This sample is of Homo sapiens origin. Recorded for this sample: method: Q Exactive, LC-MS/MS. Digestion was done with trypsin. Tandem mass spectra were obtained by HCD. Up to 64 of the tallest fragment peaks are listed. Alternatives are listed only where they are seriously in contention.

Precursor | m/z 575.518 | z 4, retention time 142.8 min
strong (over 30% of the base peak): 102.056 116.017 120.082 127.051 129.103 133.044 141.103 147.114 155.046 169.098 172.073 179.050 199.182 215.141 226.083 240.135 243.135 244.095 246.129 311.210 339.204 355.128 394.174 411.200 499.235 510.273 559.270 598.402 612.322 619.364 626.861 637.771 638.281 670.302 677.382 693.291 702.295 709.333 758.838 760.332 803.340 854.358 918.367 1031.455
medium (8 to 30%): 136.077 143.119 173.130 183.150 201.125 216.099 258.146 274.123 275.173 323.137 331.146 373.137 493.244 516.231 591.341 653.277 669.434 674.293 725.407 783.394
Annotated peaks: immonium E = 102.056; y1-H2O = 129.103; immonium C(cam) = 133.044; y1 = 147.114; b2-NH3 = 155.046; b2 = 172.073; internal PAA = 240.135; y2-NH3 = 258.146; y2 = 275.173; b4-NH3 = 323.137; internal AVC[+57.0215] = 331.146; internal PAAV = 339.204; internal ENE-H2O = 355.128; internal ENE = 373.137; b5-NH3 = 394.174; b5 = 411.200; b6-NH3 = 493.244; internal PAAVC[+57.0215] = 499.235; b6 = 510.273; y8++ = 516.231; y4 = 559.270; internal PAAVC[+57.0215]L = 612.322; y10++ = 637.771; b7-NH3 = 653.277; b7 = 670.302; y5 = 674.293; y11-H2O++ = 693.291; y11++ = 702.295; y12++ = 758.838; b8 = 783.394; y6 = 803.340; y7 = 918.367; y8 = 1031.455
Shortlist:
1) GNPAAVC[+57.0215]LLENELDEDM[+15.9949]HQK | almost certain
Mods: carbamidomethylation on C7 and oxidation on M17 | Calculated monoisotopic mass: 2298.0256 Da | Source protein: Phenazine biosynthesis-like domain-containing protein (PBLD, P30039) | Residues: 18-37 | Taxon: Homo sapiens | Neutral mass: 2298.043 Da | Stretches of unproven order: G1-N2, P3-A5, N11-E12, M17-H18